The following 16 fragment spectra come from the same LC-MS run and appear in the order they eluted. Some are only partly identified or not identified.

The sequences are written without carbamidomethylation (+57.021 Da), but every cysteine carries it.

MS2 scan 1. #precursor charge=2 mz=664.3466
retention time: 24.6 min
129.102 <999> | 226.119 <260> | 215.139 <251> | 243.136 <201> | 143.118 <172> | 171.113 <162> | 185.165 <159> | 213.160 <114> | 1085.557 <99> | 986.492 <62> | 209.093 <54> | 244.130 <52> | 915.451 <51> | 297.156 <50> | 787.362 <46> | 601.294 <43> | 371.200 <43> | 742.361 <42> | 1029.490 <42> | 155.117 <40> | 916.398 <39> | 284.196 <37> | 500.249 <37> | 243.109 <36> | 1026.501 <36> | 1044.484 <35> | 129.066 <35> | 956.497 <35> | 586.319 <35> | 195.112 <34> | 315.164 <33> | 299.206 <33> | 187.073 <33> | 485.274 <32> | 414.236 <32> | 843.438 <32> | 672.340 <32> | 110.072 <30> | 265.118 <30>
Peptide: no peptide assigned

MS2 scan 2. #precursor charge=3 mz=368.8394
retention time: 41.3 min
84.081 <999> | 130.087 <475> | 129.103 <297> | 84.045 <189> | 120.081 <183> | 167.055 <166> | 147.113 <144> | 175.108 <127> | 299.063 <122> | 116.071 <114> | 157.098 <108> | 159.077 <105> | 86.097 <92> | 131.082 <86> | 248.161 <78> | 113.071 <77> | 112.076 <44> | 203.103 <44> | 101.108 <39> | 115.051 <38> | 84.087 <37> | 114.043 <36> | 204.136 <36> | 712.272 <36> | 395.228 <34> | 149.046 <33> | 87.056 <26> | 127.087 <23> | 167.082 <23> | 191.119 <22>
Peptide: NEWAGAGSAGGK, very low, 35%
Identified fragments:
imm E-H2O	84.045
imm K-NH3	84.081
a1	87.056
imm K	101.108
y1-H2O	129.103
y1-NH3	130.087
y3^2	131.082
y1	147.113
y2	204.136

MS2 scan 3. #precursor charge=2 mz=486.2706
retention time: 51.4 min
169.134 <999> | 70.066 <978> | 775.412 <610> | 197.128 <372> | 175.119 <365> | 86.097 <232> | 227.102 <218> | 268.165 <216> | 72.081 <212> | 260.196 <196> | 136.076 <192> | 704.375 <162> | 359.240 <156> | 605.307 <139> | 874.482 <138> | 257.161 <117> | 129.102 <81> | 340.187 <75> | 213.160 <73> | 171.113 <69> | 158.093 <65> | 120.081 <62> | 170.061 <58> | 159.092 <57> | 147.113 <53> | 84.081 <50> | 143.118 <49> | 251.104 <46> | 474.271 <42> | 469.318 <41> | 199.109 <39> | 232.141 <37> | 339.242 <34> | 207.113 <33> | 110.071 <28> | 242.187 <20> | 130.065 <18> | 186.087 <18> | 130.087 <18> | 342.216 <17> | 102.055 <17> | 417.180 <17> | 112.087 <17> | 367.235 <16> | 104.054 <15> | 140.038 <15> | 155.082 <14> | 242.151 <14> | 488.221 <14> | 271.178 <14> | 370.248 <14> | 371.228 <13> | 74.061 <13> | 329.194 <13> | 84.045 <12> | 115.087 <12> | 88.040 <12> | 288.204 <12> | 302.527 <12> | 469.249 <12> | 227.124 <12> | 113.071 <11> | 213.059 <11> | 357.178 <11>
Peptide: PVAVMDALR, high, 90%
Identified fragments:
imm P	70.066
imm V	72.081
imm L/I	86.097
imm D	88.040
imm M	104.054
imm R-NH3	112.087
VA-CO internal	143.118
y1-NH3	158.093
a2	169.134
VA internal	171.113
y1	175.119
b2	197.128
b3	268.165
y2-NH3	271.178
y2	288.204
a4	339.242
y3-NH3	342.216
y3	359.240
b4	367.235
AVMD internal	417.180
y4	474.271
y5	605.307
y6	704.375
y7	775.412
y8	874.482

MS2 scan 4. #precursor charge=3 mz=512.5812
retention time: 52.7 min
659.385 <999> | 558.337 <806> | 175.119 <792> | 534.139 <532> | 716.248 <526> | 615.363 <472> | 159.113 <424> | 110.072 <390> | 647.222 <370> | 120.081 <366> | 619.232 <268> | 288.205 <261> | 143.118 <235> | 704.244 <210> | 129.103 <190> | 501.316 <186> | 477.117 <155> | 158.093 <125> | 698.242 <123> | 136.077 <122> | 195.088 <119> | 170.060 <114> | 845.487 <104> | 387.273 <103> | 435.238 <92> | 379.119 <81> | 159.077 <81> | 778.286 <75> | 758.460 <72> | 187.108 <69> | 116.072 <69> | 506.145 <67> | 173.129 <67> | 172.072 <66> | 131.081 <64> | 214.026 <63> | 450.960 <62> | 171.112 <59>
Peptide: ASASADGGWGLQM(ox)LR, low, 45%
Identified fragments:
a2	131.081
y1-NH3	158.093
b2	159.077
y1	175.119
y2	288.205
y3	435.238

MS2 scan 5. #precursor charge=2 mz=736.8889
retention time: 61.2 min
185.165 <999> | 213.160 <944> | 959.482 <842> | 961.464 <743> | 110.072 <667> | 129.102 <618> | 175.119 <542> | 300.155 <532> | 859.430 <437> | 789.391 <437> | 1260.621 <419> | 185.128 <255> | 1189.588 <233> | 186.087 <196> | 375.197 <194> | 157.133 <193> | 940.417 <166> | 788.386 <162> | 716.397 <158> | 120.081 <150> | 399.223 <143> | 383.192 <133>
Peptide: not identified

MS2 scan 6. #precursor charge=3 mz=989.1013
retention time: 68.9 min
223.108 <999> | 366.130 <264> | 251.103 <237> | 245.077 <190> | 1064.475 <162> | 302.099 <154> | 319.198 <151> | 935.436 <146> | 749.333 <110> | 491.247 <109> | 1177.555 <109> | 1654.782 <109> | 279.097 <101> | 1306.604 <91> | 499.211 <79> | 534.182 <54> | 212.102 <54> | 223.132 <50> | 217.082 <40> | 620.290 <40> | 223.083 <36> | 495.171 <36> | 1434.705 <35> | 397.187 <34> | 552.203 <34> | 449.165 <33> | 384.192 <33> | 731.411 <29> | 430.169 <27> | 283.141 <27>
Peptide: unknown

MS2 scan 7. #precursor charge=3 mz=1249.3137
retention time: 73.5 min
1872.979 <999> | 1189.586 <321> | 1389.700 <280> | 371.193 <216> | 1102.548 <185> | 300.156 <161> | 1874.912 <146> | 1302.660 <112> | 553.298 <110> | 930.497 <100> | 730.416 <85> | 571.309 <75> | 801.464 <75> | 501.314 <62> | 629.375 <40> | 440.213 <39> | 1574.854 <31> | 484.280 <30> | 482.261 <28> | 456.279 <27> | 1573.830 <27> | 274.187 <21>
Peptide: no confident match

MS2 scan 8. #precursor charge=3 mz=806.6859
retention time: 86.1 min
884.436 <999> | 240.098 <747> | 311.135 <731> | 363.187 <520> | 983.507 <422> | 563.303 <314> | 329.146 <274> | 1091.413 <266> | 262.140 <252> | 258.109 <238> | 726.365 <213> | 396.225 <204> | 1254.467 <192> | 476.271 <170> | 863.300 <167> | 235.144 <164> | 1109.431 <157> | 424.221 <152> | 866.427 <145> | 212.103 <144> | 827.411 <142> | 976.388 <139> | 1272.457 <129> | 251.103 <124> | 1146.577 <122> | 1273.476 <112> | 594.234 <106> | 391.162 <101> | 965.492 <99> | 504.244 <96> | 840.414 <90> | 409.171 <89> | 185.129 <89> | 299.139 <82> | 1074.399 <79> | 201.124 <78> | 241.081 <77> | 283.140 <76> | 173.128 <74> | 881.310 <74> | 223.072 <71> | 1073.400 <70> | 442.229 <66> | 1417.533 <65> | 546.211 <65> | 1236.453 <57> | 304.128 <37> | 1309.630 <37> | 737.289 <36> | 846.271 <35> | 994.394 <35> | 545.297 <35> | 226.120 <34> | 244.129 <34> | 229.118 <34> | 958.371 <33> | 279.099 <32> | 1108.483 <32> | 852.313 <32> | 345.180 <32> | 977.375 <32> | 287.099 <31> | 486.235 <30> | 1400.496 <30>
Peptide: none found

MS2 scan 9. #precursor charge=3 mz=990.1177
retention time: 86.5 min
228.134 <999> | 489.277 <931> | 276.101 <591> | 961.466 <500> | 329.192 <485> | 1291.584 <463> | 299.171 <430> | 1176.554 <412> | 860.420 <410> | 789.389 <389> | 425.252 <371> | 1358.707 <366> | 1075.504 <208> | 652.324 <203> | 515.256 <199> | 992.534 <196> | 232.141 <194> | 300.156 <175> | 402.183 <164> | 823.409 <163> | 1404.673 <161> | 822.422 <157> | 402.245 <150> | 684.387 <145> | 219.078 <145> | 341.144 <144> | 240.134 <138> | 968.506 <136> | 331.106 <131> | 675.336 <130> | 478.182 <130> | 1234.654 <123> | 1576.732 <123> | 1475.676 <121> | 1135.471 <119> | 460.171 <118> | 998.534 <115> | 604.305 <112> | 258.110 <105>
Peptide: unassigned

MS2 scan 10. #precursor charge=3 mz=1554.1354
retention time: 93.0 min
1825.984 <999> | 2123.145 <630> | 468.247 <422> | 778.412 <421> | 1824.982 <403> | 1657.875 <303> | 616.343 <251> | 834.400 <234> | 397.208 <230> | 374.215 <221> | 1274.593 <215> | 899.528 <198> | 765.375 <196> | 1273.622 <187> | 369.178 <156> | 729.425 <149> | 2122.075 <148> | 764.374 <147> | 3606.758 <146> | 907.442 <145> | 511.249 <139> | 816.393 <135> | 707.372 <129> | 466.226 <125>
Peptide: no reliable match

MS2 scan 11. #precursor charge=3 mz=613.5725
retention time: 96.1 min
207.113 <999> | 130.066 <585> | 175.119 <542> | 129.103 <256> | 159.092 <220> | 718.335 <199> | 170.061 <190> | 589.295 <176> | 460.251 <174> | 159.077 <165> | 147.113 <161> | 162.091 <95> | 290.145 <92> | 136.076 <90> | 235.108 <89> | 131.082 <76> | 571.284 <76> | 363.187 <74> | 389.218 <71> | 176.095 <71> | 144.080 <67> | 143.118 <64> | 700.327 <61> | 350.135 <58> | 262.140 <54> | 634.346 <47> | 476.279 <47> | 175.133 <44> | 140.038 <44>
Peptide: unidentified

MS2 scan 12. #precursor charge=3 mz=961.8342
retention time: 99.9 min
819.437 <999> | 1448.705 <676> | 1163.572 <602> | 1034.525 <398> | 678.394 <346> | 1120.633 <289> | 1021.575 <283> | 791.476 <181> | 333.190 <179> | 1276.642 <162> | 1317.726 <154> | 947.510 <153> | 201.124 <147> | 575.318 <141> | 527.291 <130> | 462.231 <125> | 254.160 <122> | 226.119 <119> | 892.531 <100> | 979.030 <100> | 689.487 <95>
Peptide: no reliable match

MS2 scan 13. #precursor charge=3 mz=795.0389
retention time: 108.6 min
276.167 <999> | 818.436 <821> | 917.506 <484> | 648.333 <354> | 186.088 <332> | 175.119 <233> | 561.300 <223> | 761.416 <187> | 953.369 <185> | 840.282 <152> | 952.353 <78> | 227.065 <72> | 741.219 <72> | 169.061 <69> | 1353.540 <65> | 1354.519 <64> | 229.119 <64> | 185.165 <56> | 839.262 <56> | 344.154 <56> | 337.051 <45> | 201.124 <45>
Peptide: unidentified

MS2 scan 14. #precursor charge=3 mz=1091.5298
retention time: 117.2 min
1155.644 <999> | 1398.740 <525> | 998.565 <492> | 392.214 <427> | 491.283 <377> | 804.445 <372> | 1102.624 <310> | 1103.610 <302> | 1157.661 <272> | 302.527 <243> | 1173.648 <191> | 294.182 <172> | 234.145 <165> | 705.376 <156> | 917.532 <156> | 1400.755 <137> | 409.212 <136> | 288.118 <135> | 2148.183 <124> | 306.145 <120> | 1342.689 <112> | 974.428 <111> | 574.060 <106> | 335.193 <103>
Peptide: none found

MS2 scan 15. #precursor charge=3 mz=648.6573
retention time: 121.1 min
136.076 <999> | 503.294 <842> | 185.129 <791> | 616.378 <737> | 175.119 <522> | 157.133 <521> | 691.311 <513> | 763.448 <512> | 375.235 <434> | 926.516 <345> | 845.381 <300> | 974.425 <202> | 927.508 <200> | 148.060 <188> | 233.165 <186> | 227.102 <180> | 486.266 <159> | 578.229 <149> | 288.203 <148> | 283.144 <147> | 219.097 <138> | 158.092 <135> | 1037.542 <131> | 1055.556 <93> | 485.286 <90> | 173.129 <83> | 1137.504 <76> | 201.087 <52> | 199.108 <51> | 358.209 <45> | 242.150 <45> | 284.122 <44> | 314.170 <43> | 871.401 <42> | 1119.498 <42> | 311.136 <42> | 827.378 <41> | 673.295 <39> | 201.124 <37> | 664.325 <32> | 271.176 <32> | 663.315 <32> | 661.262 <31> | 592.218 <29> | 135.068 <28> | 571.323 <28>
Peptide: unknown

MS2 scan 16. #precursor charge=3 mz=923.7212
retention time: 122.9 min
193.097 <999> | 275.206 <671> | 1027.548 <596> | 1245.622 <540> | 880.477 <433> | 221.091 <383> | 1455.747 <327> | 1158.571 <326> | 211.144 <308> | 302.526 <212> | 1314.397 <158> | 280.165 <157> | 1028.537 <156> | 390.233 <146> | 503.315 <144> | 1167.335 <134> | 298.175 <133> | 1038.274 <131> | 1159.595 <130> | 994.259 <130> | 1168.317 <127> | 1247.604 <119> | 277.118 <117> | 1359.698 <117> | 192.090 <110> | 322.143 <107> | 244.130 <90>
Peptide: unidentified

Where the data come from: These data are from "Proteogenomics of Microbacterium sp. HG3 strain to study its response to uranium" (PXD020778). Origin (species): Microbacterium sp. Sample details: strain: HG3. Protease for the digest: trypsin. Data were collected on Q Exactive HF.